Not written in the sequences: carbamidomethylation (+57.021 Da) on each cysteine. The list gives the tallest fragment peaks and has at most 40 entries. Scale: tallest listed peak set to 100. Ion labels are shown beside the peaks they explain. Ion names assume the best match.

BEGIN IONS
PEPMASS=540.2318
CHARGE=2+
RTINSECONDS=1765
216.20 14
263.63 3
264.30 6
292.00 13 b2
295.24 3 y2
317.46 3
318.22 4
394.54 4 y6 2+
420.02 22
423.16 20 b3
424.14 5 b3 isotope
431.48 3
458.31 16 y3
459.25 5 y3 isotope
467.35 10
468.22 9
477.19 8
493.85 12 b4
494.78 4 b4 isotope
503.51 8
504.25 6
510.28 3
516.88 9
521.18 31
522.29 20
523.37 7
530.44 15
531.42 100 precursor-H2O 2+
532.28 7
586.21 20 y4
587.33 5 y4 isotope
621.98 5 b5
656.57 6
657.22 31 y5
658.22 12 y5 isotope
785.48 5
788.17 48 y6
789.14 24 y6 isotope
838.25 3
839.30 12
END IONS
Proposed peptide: CMMAQYNR(+6.02)
Certainty: very strong
Chemical formula: C36[13C]6H68N14O13S3 | Intensity explained: 60% | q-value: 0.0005 | From protein: Stress-induced-phosphoprotein 1 (Stip1, Q60864) | Protein's organism: Mus musculus

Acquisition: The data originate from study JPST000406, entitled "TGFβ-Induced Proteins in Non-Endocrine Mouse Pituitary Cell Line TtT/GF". The sample is from Mus musculus. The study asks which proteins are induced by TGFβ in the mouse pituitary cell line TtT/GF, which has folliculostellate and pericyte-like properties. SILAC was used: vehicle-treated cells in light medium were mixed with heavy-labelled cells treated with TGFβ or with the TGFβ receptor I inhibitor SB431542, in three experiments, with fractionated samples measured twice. Conditions of this sample: strain: TtT/GF; material: cultured cells; silac mix: vehicle (light) and TGFβ (heavy); fraction: fraction 19. The digesting enzyme was trypsin. Note that the instrument was LTQ Orbitrap. Low-resolution MS/MS; allow 0.5 m/z on fragment masses.